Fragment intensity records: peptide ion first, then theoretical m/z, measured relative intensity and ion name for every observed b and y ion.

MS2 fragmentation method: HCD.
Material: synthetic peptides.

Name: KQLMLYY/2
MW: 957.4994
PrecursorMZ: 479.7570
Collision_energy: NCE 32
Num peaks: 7
182.0812 100 y(1)
257.1608 5 b(2)
345.1445 32 y(2)
370.2449 12 b(3)
501.2854 25 b(4)
614.3694 80 b(5)
777.4327 32 b(6)

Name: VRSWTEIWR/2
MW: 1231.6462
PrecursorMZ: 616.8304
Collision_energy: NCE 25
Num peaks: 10
175.1190 100 y(1)
256.1768 49 b(2)
361.1983 20 y(2)
474.2823 77 y(3)
704.3726 21 y(5)
759.3784 94 b(6)
872.4625 59 b(7)
890.4519 27 y(6)
977.4839 98 y(7)
1058.5417 59 b(8)

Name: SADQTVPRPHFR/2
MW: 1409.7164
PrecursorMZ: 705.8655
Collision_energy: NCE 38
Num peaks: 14
159.0764 28 b(2)
175.1190 100 y(1)
274.1034 20 b(3)
322.1874 11 y(2)
405.2301 15 y(6) 2+
454.7643 11 y(7) 2+
503.2096 15 b(5)
556.2991 51 y(4)
569.3174 76 y(9) 2+
626.8309 10 y(10) 2+
809.4529 14 y(6)
855.4319 8 b(8)
1089.5436 9 b(10)
1236.6119 13 b(11)

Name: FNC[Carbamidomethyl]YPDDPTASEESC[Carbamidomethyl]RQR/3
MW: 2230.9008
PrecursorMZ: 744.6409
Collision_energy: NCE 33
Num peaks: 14
175.1190 7 y(1)
262.1186 17 b(2)
303.1775 2 y(2)
422.1493 11 b(3)
526.2329 1 y(8) 2+
561.7515 2 y(9) 2+
612.2753 1 y(10) 2+
660.8017 100 y(11) 2+
706.3413 1 y(5)
718.3151 20 y(12) 2+
775.8286 4 y(13) 2+
824.3550 40 y(14) 2+
905.8867 7 y(15) 2+
985.9020 3 y(16) 2+